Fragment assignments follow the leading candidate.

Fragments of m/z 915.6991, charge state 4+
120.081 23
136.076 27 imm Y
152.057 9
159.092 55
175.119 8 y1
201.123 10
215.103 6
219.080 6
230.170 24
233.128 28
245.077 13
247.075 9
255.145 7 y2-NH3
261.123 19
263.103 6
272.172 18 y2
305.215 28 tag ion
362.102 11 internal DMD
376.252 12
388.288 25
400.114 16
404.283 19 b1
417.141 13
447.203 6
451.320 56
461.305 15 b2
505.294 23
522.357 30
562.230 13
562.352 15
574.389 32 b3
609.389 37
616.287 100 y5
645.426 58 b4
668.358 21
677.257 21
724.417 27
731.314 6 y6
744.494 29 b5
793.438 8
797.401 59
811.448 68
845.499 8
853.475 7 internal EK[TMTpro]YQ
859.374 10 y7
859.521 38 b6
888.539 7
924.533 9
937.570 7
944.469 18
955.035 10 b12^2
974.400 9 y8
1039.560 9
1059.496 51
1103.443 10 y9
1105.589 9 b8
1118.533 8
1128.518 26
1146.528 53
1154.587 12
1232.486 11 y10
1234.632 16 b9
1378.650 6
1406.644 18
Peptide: [TMTpro]-VGLAVDMDEIEK[TMTpro]YQEVEEDQDPSC[Carbamidomethyl]PR (confidence 99%)
PTMs: a TMTpro tag on the N-terminus, a TMTpro tag on K12 and carbamidomethylation on C24
Formula: C143[13C]14H249N35[15N]4O56S2
Calculated mass: 3658.7628 Da
Precursor error: +1.2 ppm
Share of listed intensity explained: 35%
Measured neutral mass: 3658.767 Da
Likely interfering peptide: [TMTpro]-AEYEFDSPYWDDISDSAK[TMTpro] (3+), giving y1 451.320, b2 505.294, y2 522.357, y3 609.389, b3 668.358, y4 724.417, b4 797.401, y5 811.448, y6 924.533, b5 944.469, y7 1039.560, b6 1059.496, b7 1146.528, y8 1154.587, b9 1406.644

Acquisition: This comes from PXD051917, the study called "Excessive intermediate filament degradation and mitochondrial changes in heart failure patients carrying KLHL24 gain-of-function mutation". Organism: Homo sapiens. Cleaved with trypsin. Instrument used: Orbitrap Exploris 480. Fragmentation used: HCD.